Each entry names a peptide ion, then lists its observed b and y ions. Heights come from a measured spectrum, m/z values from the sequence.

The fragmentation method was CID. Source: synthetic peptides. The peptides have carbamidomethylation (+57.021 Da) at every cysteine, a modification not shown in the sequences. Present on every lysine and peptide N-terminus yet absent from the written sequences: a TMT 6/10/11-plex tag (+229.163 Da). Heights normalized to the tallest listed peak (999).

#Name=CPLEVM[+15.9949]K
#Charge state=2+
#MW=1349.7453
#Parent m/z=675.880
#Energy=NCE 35
mass/charge, rel_int, assignment
376.276, 210, y1
390.201, 899, b1
481.283, 60, y6²⁺
487.254, 20, b2
523.311, 120, y2
600.338, 120, b3
622.380, 529, y3
729.380, 350, b4
751.422, 110, y4
828.449, 150, b5
864.506, 10, y5
961.559, 999, y6
975.484, 120, b6

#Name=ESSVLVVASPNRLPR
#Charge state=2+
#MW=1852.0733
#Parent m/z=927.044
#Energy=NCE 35
mass/charge, rel_int, assignment
272.172, 21, y2
359.213, 105, b1
385.256, 63, y3
446.245, 84, b2
505.299, 74, y9²⁺
533.277, 200, b3
541.357, 32, y4
632.345, 379, b4
660.909, 21, y12²⁺
704.425, 74, y13²⁺
734.920, 379, b12²⁺
745.429, 673, b5
747.941, 999, y14²⁺
752.453, 95, y6
791.462, 189, b13²⁺
839.485, 315, y7
844.498, 641, b6
910.522, 189, y8
943.566, 347, b7
1009.590, 158, y9
1014.603, 263, b8
1101.635, 158, b9
1108.659, 116, y10
1221.743, 84, y11
1312.731, 21, b11
1320.811, 42, y12
1407.843, 21, y13
1468.832, 95, b12
1494.875, 42, y14
1581.916, 84, b13
1678.969, 95, b14

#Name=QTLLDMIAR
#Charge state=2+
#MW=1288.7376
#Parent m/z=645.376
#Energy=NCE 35
mass/charge, rel_int, assignment
358.229, 120, b1
359.240, 20, y3
459.276, 60, b2
490.281, 999, y4
572.361, 90, b3
605.308, 50, y5
685.445, 80, b4
718.392, 60, y6
800.472, 959, b5
831.476, 60, y7
931.512, 160, b6
932.523, 250, y8
1044.596, 120, b7
1115.633, 110, b8

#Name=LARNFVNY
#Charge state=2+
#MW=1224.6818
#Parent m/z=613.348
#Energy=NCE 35
mass/charge, rel_int, assignment
182.081, 10, y1
296.124, 40, y2
343.254, 100, b1
395.193, 10, y3
414.291, 10, b2
416.256, 80, b5²⁺
465.790, 270, b6²⁺
522.811, 999, b7²⁺
542.261, 50, y4
570.393, 60, b3
684.435, 10, b4
812.405, 10, y6
831.504, 20, b5
883.442, 80, y7
930.572, 90, b6

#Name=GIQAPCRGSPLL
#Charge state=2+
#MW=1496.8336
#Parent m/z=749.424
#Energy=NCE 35
mass/charge, rel_int, assignment
245.186, 45, y2
287.192, 268, b1
321.700, 30, y6²⁺
342.239, 194, y3
400.276, 388, b2
401.716, 45, y7²⁺
429.271, 75, y4
450.242, 60, y8²⁺
486.292, 30, y5
506.782, 477, b7²⁺
528.334, 835, b3
535.292, 134, b8²⁺
549.790, 179, y10²⁺
578.808, 373, b9²⁺
599.371, 939, b4
606.332, 104, y11²⁺
627.335, 388, b10²⁺
642.393, 283, y6
683.877, 701, b11²⁺
696.424, 403, b5
802.424, 209, y7
856.455, 388, b6
899.477, 999, y8
970.514, 760, y9
1012.556, 164, b7
1069.577, 45, b8
1098.572, 507, y10
1156.609, 239, b9
1211.656, 164, y11
1253.662, 15, b10

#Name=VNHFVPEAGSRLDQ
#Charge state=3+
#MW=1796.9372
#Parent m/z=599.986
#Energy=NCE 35
mass/charge, rel_int, assignment
290.674, 130, b3²⁺
364.208, 350, b4²⁺
413.742, 410, b5²⁺
443.282, 40, b2
486.741, 999, y9²⁺
526.790, 40, b7²⁺
536.275, 60, y10²⁺
562.309, 40, b8²⁺
580.340, 180, b3
675.342, 60, y6
712.386, 10, b11²⁺
727.409, 50, b4
746.379, 90, y7
768.928, 10, b12²⁺
826.477, 490, b5
875.422, 30, y8
972.474, 460, y9
1071.543, 30, y10

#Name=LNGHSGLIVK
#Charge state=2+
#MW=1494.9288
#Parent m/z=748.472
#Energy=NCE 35
mass/charge, rel_int, assignment
343.254, 290, b1
369.708, 10, b5²⁺
376.276, 949, y1
398.219, 40, b6²⁺
454.761, 140, b7²⁺
457.297, 350, b2
475.344, 779, y2
491.816, 20, y7²⁺
511.303, 80, b8²⁺
514.319, 260, b3
560.837, 30, b9²⁺
577.348, 70, y9²⁺
588.428, 529, y3
651.378, 539, b4
701.512, 160, y4
738.410, 220, b5
758.534, 420, y5
795.431, 160, b6
845.566, 999, y6
908.515, 480, b7
982.625, 300, y7
1021.599, 809, b8
1039.646, 310, y8
1120.668, 619, b9
1153.689, 450, y9

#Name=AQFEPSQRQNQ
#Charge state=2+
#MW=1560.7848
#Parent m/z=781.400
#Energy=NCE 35
mass/charge, rel_int, assignment
301.207, 80, b1
429.266, 120, b2
493.736, 10, y8²⁺
545.279, 40, y4
567.270, 10, y9²⁺
576.334, 160, b3
587.314, 150, b8²⁺
651.344, 70, b9²⁺
673.338, 50, y5
705.377, 999, b4
708.365, 450, b10²⁺
760.370, 80, y6
802.430, 10, b5
857.422, 769, y7
889.462, 40, b6
986.465, 110, y8
1017.520, 80, b7
1133.533, 140, y9
1173.621, 10, b8
1261.592, 110, y10
1301.680, 10, b9

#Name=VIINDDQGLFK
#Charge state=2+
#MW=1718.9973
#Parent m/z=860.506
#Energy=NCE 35
mass/charge, rel_int, assignment
329.239, 431, b1
376.276, 227, y1
442.323, 545, b2
523.344, 363, y2
555.407, 363, b3
636.428, 91, y3
639.848, 45, y9²⁺
669.450, 159, b4
693.450, 295, y4
696.390, 23, y10²⁺
784.477, 840, b5
821.508, 931, y5
899.504, 999, b6
936.535, 863, y6
1027.562, 136, b7
1051.562, 227, y7
1084.584, 136, b8
1165.605, 568, y8
1197.668, 250, b9
1278.689, 477, y9
1344.736, 182, b10
1391.773, 454, y10

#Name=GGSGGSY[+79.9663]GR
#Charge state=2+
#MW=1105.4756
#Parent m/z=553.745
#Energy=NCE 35
mass/charge, rel_int, assignment
175.119, 50, y1
232.140, 20, y2
287.192, 40, b1
344.213, 50, b2
382.142, 10, y7²⁺
431.245, 80, b3
475.170, 110, y3
488.267, 110, b4
545.288, 999, b5
562.202, 20, y4
619.224, 80, y5
632.320, 80, b6
676.245, 80, y6
763.277, 40, y7
820.299, 40, y8
875.350, 70, b7
932.371, 180, b8

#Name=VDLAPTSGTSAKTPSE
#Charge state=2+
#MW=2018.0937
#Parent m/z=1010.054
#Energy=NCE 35
mass/charge, rel_int, assignment
329.239, 80, b1
332.145, 10, y3
433.193, 20, y4
444.266, 779, b2
557.350, 460, b3
628.387, 809, b4
696.364, 40, y12²⁺
725.440, 20, b5
731.883, 10, y13²⁺
790.451, 120, y5
793.961, 629, b12²⁺
826.487, 70, b6
844.485, 949, b13²⁺
845.938, 60, y15²⁺
861.488, 80, y6
893.012, 30, b14²⁺
913.519, 70, b7
936.528, 190, b15²⁺
948.520, 100, y7
970.541, 30, b8
1049.568, 70, y8
1071.588, 50, b9
1106.589, 110, y9
1158.620, 40, b10
1193.621, 90, y10
1229.657, 60, b11
1294.669, 40, y11
1391.722, 999, y12
1462.759, 210, y13
1575.843, 230, y14
1586.915, 30, b12
1687.963, 10, b13
1690.870, 80, y15

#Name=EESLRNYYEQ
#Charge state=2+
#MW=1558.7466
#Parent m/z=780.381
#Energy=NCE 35
mass/charge, rel_int, assignment
276.119, 10, y2
359.213, 90, b1
422.740, 50, b5²⁺
439.182, 10, y3
479.761, 60, b6²⁺
488.255, 120, b2
493.241, 10, y7²⁺
536.757, 10, y8²⁺
561.293, 70, b7²⁺
575.287, 60, b3
601.278, 20, y9²⁺
602.246, 40, y4
642.825, 260, b8²⁺
688.371, 110, b4
707.346, 999, b9²⁺
716.289, 490, y5
844.473, 40, b5
872.390, 40, y6
958.516, 20, b6
985.474, 30, y7
1072.506, 110, y8
1121.579, 30, b7
1201.548, 90, y9
1284.642, 40, b8
1413.685, 40, b9

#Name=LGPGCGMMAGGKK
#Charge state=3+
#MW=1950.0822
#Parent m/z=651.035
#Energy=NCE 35
mass/charge, rel_int, assignment
343.254, 202, b1
367.270, 45, y2²⁺
376.276, 146, y1
395.781, 34, y3²⁺
400.276, 112, b2
424.292, 123, y4²⁺
459.810, 168, y5²⁺
497.328, 11, b3
525.331, 112, y6²⁺
554.350, 22, b4
590.851, 34, y7²⁺
619.362, 180, y8²⁺
699.377, 79, y9²⁺
714.381, 34, b5
727.888, 67, y10²⁺
733.534, 34, y2
771.402, 90, b6
776.414, 382, y11²⁺
788.414, 157, b12²⁺
790.555, 45, y3
804.925, 999, y12²⁺
847.577, 180, y4
902.443, 79, b7
918.614, 90, y5
1033.483, 45, b8
1049.654, 56, y6
1104.520, 34, b9
1237.716, 22, y8